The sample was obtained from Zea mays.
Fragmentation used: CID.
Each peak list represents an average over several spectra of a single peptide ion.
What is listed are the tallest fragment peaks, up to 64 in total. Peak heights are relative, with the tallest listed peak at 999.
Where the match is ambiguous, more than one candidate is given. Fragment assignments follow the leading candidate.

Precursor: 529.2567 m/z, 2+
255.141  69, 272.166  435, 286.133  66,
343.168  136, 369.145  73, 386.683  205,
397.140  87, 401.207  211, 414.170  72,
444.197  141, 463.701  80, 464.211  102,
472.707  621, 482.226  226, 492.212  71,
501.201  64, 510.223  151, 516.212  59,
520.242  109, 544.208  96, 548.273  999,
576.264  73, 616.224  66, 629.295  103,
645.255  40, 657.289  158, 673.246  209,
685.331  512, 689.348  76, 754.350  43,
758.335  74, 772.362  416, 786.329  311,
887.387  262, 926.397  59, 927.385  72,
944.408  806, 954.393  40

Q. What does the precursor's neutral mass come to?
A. Result 1056.499 Da; calc: (m/z − 1.00728) × 2.

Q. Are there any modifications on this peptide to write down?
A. No, none.

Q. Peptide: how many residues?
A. The peptide is 9 residues long.

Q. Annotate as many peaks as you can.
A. y2 +PR = 272.166 | y3 +E = 401.207 | y4 +F = 548.273 | y5 +H = 685.331 | y5^2 = 343.168 | y6 +S = 772.362 | y6^2 = 386.683 | y7 +D = 887.387 | y7^2 = 444.197 | y8 +G = 944.408 | y8^2 = 472.707 | b3 +IGD = 286.133 | b5 +SH = 510.223 | b6 +F = 657.289 | b7 +E = 786.329 | y2-NH3 = 255.141 | y6-H2O = 754.350 | y8-H2O = 926.397 | y8-NH3 = 927.385 | y8-H2O^2 = 463.701 | b5-H2O = 492.212 | a5 = 482.226 | a6 = 629.295 | a7 = 758.335 | p-H2O^2 = 520.242 | int GDSH = 397.140 | int HFE = 414.170 | int SHFE = 501.201

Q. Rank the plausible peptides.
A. IGDSHFEPR
ID confidence: 99%

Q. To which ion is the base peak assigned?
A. The signal at m/z 548.273 is annotated y4: the last 4 residues (FEPR), charge 1+.

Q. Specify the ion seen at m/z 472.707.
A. The peak at m/z 472.707 belongs to y8^2, i.e. the last 8 residues (GDSHFEPR), charge 2+.

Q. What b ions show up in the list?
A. b3, b5, b6 and b7.

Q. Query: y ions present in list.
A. y2, y3, y4, y5, y6, y7 and y8.